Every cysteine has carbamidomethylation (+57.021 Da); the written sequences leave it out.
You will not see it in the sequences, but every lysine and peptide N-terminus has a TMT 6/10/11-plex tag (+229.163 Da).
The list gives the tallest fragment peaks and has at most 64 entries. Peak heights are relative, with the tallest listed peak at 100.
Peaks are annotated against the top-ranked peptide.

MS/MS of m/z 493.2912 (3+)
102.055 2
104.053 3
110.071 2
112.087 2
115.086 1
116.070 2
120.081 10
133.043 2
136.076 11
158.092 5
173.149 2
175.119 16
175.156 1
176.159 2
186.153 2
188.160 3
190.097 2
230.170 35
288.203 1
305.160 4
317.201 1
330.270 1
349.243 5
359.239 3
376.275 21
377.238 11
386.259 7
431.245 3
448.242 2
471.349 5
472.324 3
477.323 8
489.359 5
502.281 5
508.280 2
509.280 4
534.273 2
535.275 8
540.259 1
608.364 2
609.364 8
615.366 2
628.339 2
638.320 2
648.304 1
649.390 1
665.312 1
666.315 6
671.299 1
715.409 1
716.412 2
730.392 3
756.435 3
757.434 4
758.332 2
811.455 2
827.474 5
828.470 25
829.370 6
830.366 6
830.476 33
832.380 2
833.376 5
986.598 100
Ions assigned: no assignments
ID: unknown
Measured neutral mass: 1476.852 Da

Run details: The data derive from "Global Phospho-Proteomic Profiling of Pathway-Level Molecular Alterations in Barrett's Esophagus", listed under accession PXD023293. Sample from Homo sapiens. Recorded for this sample: material: esophageal biopsy; multiplexed: Barrett's esophagus, paired adjacent normal and non-Barrett's control biopsies. Cleavage enzyme: trypsin. The instrument in this experiment was Q Exactive HF-X. Where isotope peaks gave a fragment's charge, it was converted to its singly charged m/z.